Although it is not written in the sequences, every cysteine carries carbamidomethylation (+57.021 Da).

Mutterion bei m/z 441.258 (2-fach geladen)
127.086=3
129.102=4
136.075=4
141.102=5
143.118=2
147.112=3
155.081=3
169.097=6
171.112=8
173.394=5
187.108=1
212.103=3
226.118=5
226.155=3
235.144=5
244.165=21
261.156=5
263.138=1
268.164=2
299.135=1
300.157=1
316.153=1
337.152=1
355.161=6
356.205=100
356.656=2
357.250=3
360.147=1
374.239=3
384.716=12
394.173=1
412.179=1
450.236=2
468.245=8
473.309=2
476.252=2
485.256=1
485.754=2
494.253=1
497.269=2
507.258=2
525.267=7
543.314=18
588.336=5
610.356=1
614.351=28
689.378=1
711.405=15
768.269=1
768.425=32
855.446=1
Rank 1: LGPAGEIPK
Posterior probability: 99%
Modified residues: none
Calculated mass: 880.5018 Da
Share of listed intensity explained: 84%
Cleavages seen: 7 of 8
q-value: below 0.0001
Residues the ladder does not order: G5-E6
Interpreted peaks:
147.112: y1
244.165: y2
357.250: y3
543.314: y5
614.351: y6
711.405: y7
356.205: y7 2+
768.425: y8
384.716: y8 2+
171.112: b2
268.164: b3
525.267: b6
129.102: y1-H2O
226.155: y2-H2O
507.258: b6-H2O
143.118: a2
497.269: a6
127.086: GP-CO internal
141.102: PA-CO internal
155.081: GP internal
169.097: PA internal
226.118: GPA internal
300.157: GEI internal
355.161: PAGE internal
468.245: PAGEI internal

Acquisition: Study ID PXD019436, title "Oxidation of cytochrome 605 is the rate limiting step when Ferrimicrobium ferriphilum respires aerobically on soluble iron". Species sampled: Ferrimicrobium acidiphilum DSM 19497. The sample: run type: fraction series; strain: DSM 19497; material: cells; fraction: basic reverse phase fraction 01. The digesting enzyme was trypsin. Acquired on Orbitrap Fusion with HCD.